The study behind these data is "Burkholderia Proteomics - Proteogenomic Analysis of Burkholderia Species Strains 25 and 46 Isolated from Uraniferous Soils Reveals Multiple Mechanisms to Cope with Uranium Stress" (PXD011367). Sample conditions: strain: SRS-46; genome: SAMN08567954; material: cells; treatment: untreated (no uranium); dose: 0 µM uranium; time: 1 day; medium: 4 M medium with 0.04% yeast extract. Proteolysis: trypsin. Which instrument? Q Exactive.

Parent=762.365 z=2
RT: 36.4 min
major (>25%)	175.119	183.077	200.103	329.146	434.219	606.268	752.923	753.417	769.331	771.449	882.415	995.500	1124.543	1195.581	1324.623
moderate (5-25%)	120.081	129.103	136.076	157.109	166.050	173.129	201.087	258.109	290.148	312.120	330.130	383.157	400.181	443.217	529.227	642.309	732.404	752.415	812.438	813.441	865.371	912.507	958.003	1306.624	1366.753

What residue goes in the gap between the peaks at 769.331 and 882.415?
A difference of 113.084 is observed; it matches leucine or isoleucine (L/I), residue mass 113.084.

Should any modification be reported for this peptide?
Yes. Modification list: oxidation on M11.

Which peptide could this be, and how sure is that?
1. AQEAEILFGDM[+15.9949]QR | 99%

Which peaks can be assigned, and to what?
imm. F (120.081); y1-H2O (157.109); y1 (175.119); b2-NH3 (183.077); b2 (200.103); int. EA (201.087); int. QE (258.109); b3-NH3 (312.120); b3 (329.146); int. EAE (330.130); b4-NH3 (383.157); b4 (400.181); int. EAEI (443.217); b5 (529.227); b6 (642.309); y6 (769.331); y7 (882.415); y8 (995.500); y9 (1124.543); y10 (1195.581); y11 (1324.623)

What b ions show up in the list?
b2, b3, b4, b5 and b6.

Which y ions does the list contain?
y1, y6, y7, y8, y9, y10 and y11.